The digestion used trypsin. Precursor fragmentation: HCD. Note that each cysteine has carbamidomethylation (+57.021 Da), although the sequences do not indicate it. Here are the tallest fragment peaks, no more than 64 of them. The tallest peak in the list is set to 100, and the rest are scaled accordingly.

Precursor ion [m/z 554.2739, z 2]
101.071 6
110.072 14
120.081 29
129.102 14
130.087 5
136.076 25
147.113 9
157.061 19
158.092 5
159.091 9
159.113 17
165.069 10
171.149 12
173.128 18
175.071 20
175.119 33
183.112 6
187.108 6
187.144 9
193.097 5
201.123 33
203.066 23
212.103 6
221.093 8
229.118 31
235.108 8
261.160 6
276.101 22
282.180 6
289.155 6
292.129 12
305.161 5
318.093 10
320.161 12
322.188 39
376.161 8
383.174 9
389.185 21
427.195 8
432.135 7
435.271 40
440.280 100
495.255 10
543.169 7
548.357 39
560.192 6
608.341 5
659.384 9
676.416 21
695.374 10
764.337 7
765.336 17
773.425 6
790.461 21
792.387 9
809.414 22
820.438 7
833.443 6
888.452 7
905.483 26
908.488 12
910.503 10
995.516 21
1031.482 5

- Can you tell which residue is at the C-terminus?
  It is arginine (R).

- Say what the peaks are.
  175.119 [y1 +R], 322.188 [y2 +F], 435.271 [y3 +L], 548.357 [y4 +L], 676.416 [y5 +Q], 790.461 [y6 +N], 905.483 [y7 +D], 203.066 [b2 +SD], 318.093 [b3 +D], 432.135 [b4 +N], 560.192 [b5 +Q], 158.092 [y1-NH3], 305.161 [y2-NH3], 659.384 [y5-NH3], 773.425 [y6-NH3], 888.452 [y7-NH3], 543.169 [b5-NH3], 175.071 [a2], 101.071 [Q immonium], 120.081 [F immonium]

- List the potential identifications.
  SDDNQLLFR
Chance of being right: 99%
Alternative assignments: none found